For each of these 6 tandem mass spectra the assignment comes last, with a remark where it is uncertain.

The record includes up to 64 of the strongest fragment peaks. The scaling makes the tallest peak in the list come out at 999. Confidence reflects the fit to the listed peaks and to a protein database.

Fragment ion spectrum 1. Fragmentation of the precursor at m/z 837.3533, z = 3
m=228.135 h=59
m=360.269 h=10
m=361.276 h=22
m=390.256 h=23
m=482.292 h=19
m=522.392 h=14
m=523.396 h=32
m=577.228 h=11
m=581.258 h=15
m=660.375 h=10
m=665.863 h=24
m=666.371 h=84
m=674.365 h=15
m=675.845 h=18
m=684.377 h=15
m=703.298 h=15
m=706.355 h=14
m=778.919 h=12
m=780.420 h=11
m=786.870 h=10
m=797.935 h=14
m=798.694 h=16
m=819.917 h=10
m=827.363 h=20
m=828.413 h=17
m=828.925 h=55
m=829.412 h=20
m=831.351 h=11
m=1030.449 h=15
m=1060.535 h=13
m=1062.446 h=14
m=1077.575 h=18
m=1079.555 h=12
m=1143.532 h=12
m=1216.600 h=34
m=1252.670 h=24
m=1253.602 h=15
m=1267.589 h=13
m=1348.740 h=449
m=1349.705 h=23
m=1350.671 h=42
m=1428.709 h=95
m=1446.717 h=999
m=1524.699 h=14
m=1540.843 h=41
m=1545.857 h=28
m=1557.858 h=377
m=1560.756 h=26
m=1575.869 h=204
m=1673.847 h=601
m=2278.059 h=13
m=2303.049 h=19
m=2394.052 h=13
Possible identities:
1) QESC(+57.02)S(+79.97)PHHPQVLAQQGSGSS(+79.97)PK(+4.03)	unlikely
2) QES(+79.97)C(+57.02)SPHHPQVLAQQGSGSS(+79.97)PK(+4.03)	unlikely
3) QESC(+57.02)S(+79.97)PHHPQVLAQQGSGS(+79.97)SPK(+4.03)	unlikely
4) QESC(+57.02)S(+79.97)PHHPQVLAQQGS(+79.97)GSSPK(+4.03)	unlikely
The site of the modification is ambiguous.
Assignments, taking the likeliest candidate:
m=228.135 h=59 <unknown>
m=360.269 h=10 <unknown>
m=361.276 h=22 <unknown>
m=390.256 h=23 <unknown>
m=482.292 h=19 <unknown>
m=522.392 h=14 <unknown>
m=523.396 h=32 <unknown>
m=577.228 h=11 <unknown>
m=581.258 h=15 <unknown>
m=660.375 h=10 <unknown>
m=665.863 h=24 <unknown>
m=666.371 h=84 <unknown>
m=674.365 h=15 <unknown>
m=675.845 h=18 <unknown>
m=684.377 h=15 <unknown>
m=703.298 h=15 <y7>
m=706.355 h=14 <unknown>
m=778.919 h=12 <unknown>
m=780.420 h=11 <unknown>
m=786.870 h=10 <unknown>
m=797.935 h=14 <unknown>
m=798.694 h=16 <unknown>
m=819.917 h=10 <unknown>
m=827.363 h=20 <unknown>
m=828.413 h=17 <unknown>
m=828.925 h=55 <unknown>
m=829.412 h=20 <unknown>
m=831.351 h=11 <y8>
m=1030.449 h=15 <y10>
m=1060.535 h=13 <unknown>
m=1062.446 h=14 <unknown>
m=1077.575 h=18 <unknown>
m=1079.555 h=12 <unknown>
m=1143.532 h=12 <y11>
m=1216.600 h=34 <unknown>
m=1252.670 h=24 <unknown>
m=1253.602 h=15 <unknown>
m=1267.589 h=13 <unknown>
m=1348.740 h=449 <unknown>
m=1349.705 h=23 <unknown>
m=1350.671 h=42 <unknown>
m=1428.709 h=95 <unknown>
m=1446.717 h=999 <unknown>
m=1524.699 h=14 <unknown>
m=1540.843 h=41 <unknown>
m=1545.857 h=28 <unknown>
m=1557.858 h=377 <unknown>
m=1560.756 h=26 <unknown>
m=1575.869 h=204 <unknown>
m=1673.847 h=601 <unknown>
m=2278.059 h=13 <unknown>
m=2303.049 h=19 <unknown>
m=2394.052 h=13 <unknown>

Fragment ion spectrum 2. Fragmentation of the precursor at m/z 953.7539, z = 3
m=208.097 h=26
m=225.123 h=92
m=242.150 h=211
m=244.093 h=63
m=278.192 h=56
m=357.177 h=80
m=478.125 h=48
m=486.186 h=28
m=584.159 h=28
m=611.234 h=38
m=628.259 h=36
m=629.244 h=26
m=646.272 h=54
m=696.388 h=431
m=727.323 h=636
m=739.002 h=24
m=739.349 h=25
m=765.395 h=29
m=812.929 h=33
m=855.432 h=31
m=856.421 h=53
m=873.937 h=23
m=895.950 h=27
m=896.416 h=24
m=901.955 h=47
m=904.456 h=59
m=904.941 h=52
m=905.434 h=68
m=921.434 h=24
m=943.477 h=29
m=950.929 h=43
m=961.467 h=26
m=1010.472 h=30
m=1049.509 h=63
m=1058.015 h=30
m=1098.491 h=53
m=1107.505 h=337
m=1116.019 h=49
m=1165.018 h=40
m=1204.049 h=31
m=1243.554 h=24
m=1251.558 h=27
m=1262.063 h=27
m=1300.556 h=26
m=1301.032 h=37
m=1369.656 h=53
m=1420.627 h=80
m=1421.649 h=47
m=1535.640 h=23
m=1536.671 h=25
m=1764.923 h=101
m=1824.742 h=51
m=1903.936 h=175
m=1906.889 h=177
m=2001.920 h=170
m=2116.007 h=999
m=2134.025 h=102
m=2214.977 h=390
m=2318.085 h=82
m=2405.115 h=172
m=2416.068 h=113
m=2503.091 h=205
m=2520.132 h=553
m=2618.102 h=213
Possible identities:
1) LQDSSDPDTGSEEEGSSR(+6.02)LS(+79.97)PPHSPR(+6.02)	likely
2) LQDSSDPDTGSEEEGSS(+79.97)R(+6.02)LSPPHSPR(+6.02)	unlikely
3) LQDSSDPDTGSEEEGS(+79.97)SR(+6.02)LSPPHSPR(+6.02)	unlikely
The site of the modification is ambiguous.
Assignments, taking the likeliest candidate:
m=208.097 h=26 <unknown>
m=225.123 h=92 <b2-17>
m=242.150 h=211 <b2>
m=244.093 h=63 <int(QD)>
m=278.192 h=56 <y2>
m=357.177 h=80 <b3>
m=478.125 h=48 <unknown>
m=486.186 h=28 <unknown>
m=584.159 h=28 <unknown>
m=611.234 h=38 <unknown>
m=628.259 h=36 <b6-18>
m=629.244 h=26 <b6-17>
m=646.272 h=54 <b6>
m=696.388 h=431 <y6>
m=727.323 h=636 <unknown>
m=739.002 h=24 <unknown>
m=739.349 h=25 <unknown>
m=765.395 h=29 <y7-98>
m=812.929 h=33 <unknown>
m=855.432 h=31 <unknown>
m=856.421 h=53 <unknown>
m=873.937 h=23 <unknown>
m=895.950 h=27 <unknown>
m=896.416 h=24 <unknown>
m=901.955 h=47 <y17-98(2+)>
m=904.456 h=59 <unknown>
m=904.941 h=52 <unknown>
m=905.434 h=68 <unknown>
m=921.434 h=24 <unknown>
m=943.477 h=29 <unknown>
m=950.929 h=43 <y17(2+)>
m=961.467 h=26 <unknown>
m=1010.472 h=30 <unknown>
m=1049.509 h=63 <unknown>
m=1058.015 h=30 <unknown>
m=1098.491 h=53 <y20-18(2+)>
m=1107.505 h=337 <y20(2+)>
m=1116.019 h=49 <y21-98(2+)>
m=1165.018 h=40 <y21(2+)>
m=1204.049 h=31 <unknown>
m=1243.554 h=24 <unknown>
m=1251.558 h=27 <unknown>
m=1262.063 h=27 <unknown>
m=1300.556 h=26 <y24-18(2+)>
m=1301.032 h=37 <y24-17(2+)>
m=1369.656 h=53 <y12>
m=1420.627 h=80 <unknown>
m=1421.649 h=47 <unknown>
m=1535.640 h=23 <unknown>
m=1536.671 h=25 <unknown>
m=1764.923 h=101 <unknown>
m=1824.742 h=51 <unknown>
m=1903.936 h=175 <y18-98>
m=1906.889 h=177 <unknown>
m=2001.920 h=170 <y18>
m=2116.007 h=999 <y20-98>
m=2134.025 h=102 <unknown>
m=2214.977 h=390 <unknown>
m=2318.085 h=82 <y22-98>
m=2405.115 h=172 <y23-98>
m=2416.068 h=113 <y22>
m=2503.091 h=205 <y23>
m=2520.132 h=553 <y24-98>
m=2618.102 h=213 <y24>

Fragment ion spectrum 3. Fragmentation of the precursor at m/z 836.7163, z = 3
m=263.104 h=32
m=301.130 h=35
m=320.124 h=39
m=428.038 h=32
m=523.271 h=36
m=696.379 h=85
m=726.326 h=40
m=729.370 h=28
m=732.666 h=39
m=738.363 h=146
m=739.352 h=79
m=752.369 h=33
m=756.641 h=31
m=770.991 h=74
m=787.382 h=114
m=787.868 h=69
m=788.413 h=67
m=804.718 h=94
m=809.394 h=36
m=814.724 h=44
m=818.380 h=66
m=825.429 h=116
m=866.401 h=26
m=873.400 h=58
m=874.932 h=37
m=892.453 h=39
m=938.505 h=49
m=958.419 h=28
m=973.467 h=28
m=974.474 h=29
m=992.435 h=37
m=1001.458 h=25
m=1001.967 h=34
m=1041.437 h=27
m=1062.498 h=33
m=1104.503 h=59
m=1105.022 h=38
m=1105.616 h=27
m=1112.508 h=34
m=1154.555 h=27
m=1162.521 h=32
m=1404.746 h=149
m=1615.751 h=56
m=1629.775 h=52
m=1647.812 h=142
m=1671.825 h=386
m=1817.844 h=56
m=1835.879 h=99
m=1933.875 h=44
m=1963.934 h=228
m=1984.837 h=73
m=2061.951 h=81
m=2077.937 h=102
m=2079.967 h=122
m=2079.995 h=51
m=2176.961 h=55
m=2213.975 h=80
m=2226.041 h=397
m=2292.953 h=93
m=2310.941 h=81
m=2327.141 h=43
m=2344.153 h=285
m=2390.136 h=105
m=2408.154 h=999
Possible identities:
1) AIFDGASTPTHHLSLHSDDS(+79.97)STK(+4.03)	unlikely
2) AIFDGASTPTHHLSLHSDDSS(+79.97)TK(+4.03)	unlikely
3) AIFDGASTPTHHLSLHSDDSST(+79.97)K(+4.03)	unlikely
4) AIFDGASTPTHHLSLHS(+79.97)DDSSTK(+4.03)	unlikely
The site of the modification is ambiguous.
Assignments, taking the likeliest candidate:
m=263.104 h=32 <unknown>
m=301.130 h=35 <unknown>
m=320.124 h=39 <int(FDG)>
m=428.038 h=32 <unknown>
m=523.271 h=36 <y5-98>
m=696.379 h=85 <unknown>
m=726.326 h=40 <y20(3+)>
m=729.370 h=28 <unknown>
m=732.666 h=39 <unknown>
m=738.363 h=146 <unknown>
m=739.352 h=79 <unknown>
m=752.369 h=33 <unknown>
m=756.641 h=31 <unknown>
m=770.991 h=74 <unknown>
m=787.382 h=114 <unknown>
m=787.868 h=69 <unknown>
m=788.413 h=67 <unknown>
m=804.718 h=94 <unknown>
m=809.394 h=36 <unknown>
m=814.724 h=44 <unknown>
m=818.380 h=66 <unknown>
m=825.429 h=116 <unknown>
m=866.401 h=26 <unknown>
m=873.400 h=58 <y15(2+)>
m=874.932 h=37 <y16-98(2+)>
m=892.453 h=39 <unknown>
m=938.505 h=49 <unknown>
m=958.419 h=28 <unknown>
m=973.467 h=28 <unknown>
m=974.474 h=29 <unknown>
m=992.435 h=37 <unknown>
m=1001.458 h=25 <unknown>
m=1001.967 h=34 <b19(2+)>
m=1041.437 h=27 <unknown>
m=1062.498 h=33 <unknown>
m=1104.503 h=59 <unknown>
m=1105.022 h=38 <unknown>
m=1105.616 h=27 <unknown>
m=1112.508 h=34 <unknown>
m=1154.555 h=27 <unknown>
m=1162.521 h=32 <y21(2+)>
m=1404.746 h=149 <unknown>
m=1615.751 h=56 <unknown>
m=1629.775 h=52 <unknown>
m=1647.812 h=142 <y15-98>
m=1671.825 h=386 <unknown>
m=1817.844 h=56 <unknown>
m=1835.879 h=99 <unknown>
m=1933.875 h=44 <y17>
m=1963.934 h=228 <unknown>
m=1984.837 h=73 <unknown>
m=2061.951 h=81 <y19>
m=2077.937 h=102 <unknown>
m=2079.967 h=122 <unknown>
m=2079.995 h=51 <unknown>
m=2176.961 h=55 <y20>
m=2213.975 h=80 <unknown>
m=2226.041 h=397 <y21-98>
m=2292.953 h=93 <unknown>
m=2310.941 h=81 <unknown>
m=2327.141 h=43 <unknown>
m=2344.153 h=285 <unknown>
m=2390.136 h=105 <unknown>
m=2408.154 h=999 <unknown>

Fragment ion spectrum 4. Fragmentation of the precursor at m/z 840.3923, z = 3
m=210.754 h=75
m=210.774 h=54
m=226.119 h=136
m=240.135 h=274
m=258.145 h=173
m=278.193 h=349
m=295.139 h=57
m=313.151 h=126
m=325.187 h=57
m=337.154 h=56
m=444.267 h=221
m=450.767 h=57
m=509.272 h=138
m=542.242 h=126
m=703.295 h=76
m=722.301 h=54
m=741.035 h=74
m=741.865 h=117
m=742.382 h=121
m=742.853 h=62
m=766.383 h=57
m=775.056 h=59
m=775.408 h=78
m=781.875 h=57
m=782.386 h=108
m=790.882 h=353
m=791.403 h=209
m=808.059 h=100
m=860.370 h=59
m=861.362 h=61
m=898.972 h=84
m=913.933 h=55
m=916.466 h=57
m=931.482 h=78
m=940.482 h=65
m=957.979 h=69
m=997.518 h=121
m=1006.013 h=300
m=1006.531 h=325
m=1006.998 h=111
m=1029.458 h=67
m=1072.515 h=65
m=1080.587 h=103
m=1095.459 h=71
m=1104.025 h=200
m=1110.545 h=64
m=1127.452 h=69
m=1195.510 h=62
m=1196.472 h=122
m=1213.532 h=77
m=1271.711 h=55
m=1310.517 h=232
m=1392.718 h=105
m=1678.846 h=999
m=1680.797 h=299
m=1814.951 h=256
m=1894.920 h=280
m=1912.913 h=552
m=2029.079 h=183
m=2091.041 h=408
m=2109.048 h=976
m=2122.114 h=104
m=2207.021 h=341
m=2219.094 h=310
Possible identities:
1) SPQPVPSPR(+6.02)PQSQPPHSS(+79.97)PS(+79.97)PR(+6.02)	possible
2) SPQPVPSPR(+6.02)PQSQPPHS(+79.97)SPS(+79.97)PR(+6.02)	unlikely
The site of the modification is ambiguous.
Assignments, taking the likeliest candidate:
m=210.754 h=75 <unknown>
m=210.774 h=54 <unknown>
m=226.119 h=136 <unknown>
m=240.135 h=274 <unknown>
m=258.145 h=173 <unknown>
m=278.193 h=349 <y2>
m=295.139 h=57 <b3-18>
m=313.151 h=126 <b3>
m=325.187 h=57 <int(QPV)>
m=337.154 h=56 <unknown>
m=444.267 h=221 <y4-98>
m=450.767 h=57 <unknown>
m=509.272 h=138 <b5>
m=542.242 h=126 <y4>
m=703.295 h=76 <unknown>
m=722.301 h=54 <unknown>
m=741.035 h=74 <unknown>
m=741.865 h=117 <unknown>
m=742.382 h=121 <unknown>
m=742.853 h=62 <unknown>
m=766.383 h=57 <unknown>
m=775.056 h=59 <unknown>
m=775.408 h=78 <unknown>
m=781.875 h=57 <unknown>
m=782.386 h=108 <unknown>
m=790.882 h=353 <unknown>
m=791.403 h=209 <unknown>
m=808.059 h=100 <unknown>
m=860.370 h=59 <unknown>
m=861.362 h=61 <unknown>
m=898.972 h=84 <unknown>
m=913.933 h=55 <unknown>
m=916.466 h=57 <unknown>
m=931.482 h=78 <unknown>
m=940.482 h=65 <b18-98(2+)>
m=957.979 h=69 <unknown>
m=997.518 h=121 <unknown>
m=1006.013 h=300 <unknown>
m=1006.531 h=325 <unknown>
m=1006.998 h=111 <unknown>
m=1029.458 h=67 <y9-98>
m=1072.515 h=65 <b20-98(2+)>
m=1080.587 h=103 <unknown>
m=1095.459 h=71 <unknown>
m=1104.025 h=200 <y19(2+)>
m=1110.545 h=64 <unknown>
m=1127.452 h=69 <y9>
m=1195.510 h=62 <unknown>
m=1196.472 h=122 <unknown>
m=1213.532 h=77 <unknown>
m=1271.711 h=55 <unknown>
m=1310.517 h=232 <unknown>
m=1392.718 h=105 <b13>
m=1678.846 h=999 <unknown>
m=1680.797 h=299 <unknown>
m=1814.951 h=256 <unknown>
m=1894.920 h=280 <unknown>
m=1912.913 h=552 <y17-98>
m=2029.079 h=183 <unknown>
m=2091.041 h=408 <unknown>
m=2109.048 h=976 <y19-98>
m=2122.114 h=104 <unknown>
m=2207.021 h=341 <y19>
m=2219.094 h=310 <unknown>

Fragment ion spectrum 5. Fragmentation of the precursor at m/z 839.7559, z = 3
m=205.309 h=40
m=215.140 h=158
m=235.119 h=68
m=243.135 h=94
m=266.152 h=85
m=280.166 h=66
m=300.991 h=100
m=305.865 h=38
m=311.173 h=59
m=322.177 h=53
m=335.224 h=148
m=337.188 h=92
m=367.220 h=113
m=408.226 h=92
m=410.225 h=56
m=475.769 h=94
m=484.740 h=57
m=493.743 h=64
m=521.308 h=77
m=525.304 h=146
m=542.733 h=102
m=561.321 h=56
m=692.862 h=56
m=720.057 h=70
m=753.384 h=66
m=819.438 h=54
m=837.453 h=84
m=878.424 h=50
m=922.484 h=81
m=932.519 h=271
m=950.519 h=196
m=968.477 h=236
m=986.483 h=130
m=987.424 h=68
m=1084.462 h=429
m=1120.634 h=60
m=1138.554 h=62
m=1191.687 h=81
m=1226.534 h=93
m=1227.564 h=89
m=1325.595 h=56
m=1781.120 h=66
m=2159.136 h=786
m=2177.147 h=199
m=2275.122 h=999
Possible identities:
1) ELPPAAAIGATSLVAAPHSSSSS(+79.97)PSK(+4.03)	unlikely
2) ELPPAAAIGATSLVAAPHSS(+79.97)SSSPSK(+4.03)	unlikely
3) ELPPAAAIGATSLVAAPHSSS(+79.97)SSPSK(+4.03)	unlikely
4) ELPPAAAIGATSLVAAPHS(+79.97)SSSSPSK(+4.03)	unlikely
The site of the modification is ambiguous.
Assignments, taking the likeliest candidate:
m=205.309 h=40 <unknown>
m=215.140 h=158 <a2>
m=235.119 h=68 <int(PH)>
m=243.135 h=94 <b2>
m=266.152 h=85 <int(PPA)>
m=280.166 h=66 <unknown>
m=300.991 h=100 <unknown>
m=305.865 h=38 <unknown>
m=311.173 h=59 <int(PAAA)>
m=322.177 h=53 <b3-18>
m=335.224 h=148 <y3>
m=337.188 h=92 <int(PPAA)>
m=367.220 h=113 <unknown>
m=408.226 h=92 <int(PPAAA)>
m=410.225 h=56 <unknown>
m=475.769 h=94 <unknown>
m=484.740 h=57 <unknown>
m=493.743 h=64 <y10-98(2+)>
m=521.308 h=77 <int(PPAAAI)>
m=525.304 h=146 <unknown>
m=542.733 h=102 <y10(2+)>
m=561.321 h=56 <unknown>
m=692.862 h=56 <unknown>
m=720.057 h=70 <unknown>
m=753.384 h=66 <unknown>
m=819.438 h=54 <unknown>
m=837.453 h=84 <unknown>
m=878.424 h=50 <unknown>
m=922.484 h=81 <unknown>
m=932.519 h=271 <unknown>
m=950.519 h=196 <unknown>
m=968.477 h=236 <unknown>
m=986.483 h=130 <y10-98>
m=987.424 h=68 <y9>
m=1084.462 h=429 <y10>
m=1120.634 h=60 <unknown>
m=1138.554 h=62 <unknown>
m=1191.687 h=81 <unknown>
m=1226.534 h=93 <y12>
m=1227.564 h=89 <unknown>
m=1325.595 h=56 <y13>
m=1781.120 h=66 <unknown>
m=2159.136 h=786 <unknown>
m=2177.147 h=199 <y24-98>
m=2275.122 h=999 <y24>

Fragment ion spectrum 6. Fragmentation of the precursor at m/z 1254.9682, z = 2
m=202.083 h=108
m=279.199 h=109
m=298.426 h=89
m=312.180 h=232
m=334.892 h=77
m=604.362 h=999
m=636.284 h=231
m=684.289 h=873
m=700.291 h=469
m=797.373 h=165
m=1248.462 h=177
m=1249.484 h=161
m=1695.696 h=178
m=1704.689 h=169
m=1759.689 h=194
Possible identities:
1) SNSSYLGSDEM(+15.99)GS(+79.97)GDELPC(+57.02)DMR(+6.02)	unlikely
2) SNSSYLGS(+79.97)DEM(+15.99)GSGDELPC(+57.02)DMR(+6.02)	unlikely
The site of the modification is ambiguous.
Assignments, taking the likeliest candidate:
m=202.083 h=108 <b2>
m=279.199 h=109 <unknown>
m=298.426 h=89 <unknown>
m=312.180 h=232 <y2>
m=334.892 h=77 <unknown>
m=604.362 h=999 <unknown>
m=636.284 h=231 <unknown>
m=684.289 h=873 <y5>
m=700.291 h=469 <unknown>
m=797.373 h=165 <y6>
m=1248.462 h=177 <unknown>
m=1249.484 h=161 <unknown>
m=1695.696 h=178 <unknown>
m=1704.689 h=169 <unknown>
m=1759.689 h=194 <y16-98>

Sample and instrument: The biological source of the sample is Homo sapiens. SDS/TCEP lysis, SP3 digestion with Lys-C/trypsin, TiO2 then Fe-NTA phosphopeptide enrichment, high-pH C18 fractionation into 12 concatenated fractions; SILAC (light/medium/heavy) analysed on Q Exactive HF-X. Proteolysis was carried out with trypsin. The peptides were measured on Q Exactive HF-X. Charge deconvolution was applied to those fragments whose charge was readable.